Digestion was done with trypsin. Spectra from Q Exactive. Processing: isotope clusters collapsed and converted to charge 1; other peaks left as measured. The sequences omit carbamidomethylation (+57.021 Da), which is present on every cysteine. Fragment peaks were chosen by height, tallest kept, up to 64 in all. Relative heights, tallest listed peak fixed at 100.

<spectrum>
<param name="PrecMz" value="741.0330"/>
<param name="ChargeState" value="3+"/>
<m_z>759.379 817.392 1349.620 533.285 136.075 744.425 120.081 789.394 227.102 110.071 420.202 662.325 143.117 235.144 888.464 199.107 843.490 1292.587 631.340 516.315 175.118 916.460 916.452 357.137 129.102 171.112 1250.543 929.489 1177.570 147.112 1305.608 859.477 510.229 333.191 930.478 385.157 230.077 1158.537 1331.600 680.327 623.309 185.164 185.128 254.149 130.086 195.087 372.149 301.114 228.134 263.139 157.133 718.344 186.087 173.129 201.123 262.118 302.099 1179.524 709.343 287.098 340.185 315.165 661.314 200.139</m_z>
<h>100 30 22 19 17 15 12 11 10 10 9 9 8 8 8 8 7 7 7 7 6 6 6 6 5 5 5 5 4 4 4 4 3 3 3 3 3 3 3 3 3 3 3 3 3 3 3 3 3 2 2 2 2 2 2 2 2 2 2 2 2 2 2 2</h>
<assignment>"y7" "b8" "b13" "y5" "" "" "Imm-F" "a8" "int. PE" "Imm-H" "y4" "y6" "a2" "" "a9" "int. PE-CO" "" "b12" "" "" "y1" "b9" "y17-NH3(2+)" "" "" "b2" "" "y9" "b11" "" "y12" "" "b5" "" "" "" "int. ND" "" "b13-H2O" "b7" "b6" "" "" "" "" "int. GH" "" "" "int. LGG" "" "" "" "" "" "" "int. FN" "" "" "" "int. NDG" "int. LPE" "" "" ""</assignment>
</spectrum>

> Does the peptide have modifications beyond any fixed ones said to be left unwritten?
No modifications to list.

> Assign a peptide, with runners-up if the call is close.
VADSHLGHVFNDGLPELGGMR
Estimated confidence: firm
Competing matches: nothing close

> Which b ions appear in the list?
b2, b5, b6, b7, b8, b9, b11, b12 and b13.

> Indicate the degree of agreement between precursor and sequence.
theoretical_mz=741.0321; error=+1.2 ppm.

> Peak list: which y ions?
y1, y4, y5, y6, y7, y9 and y12.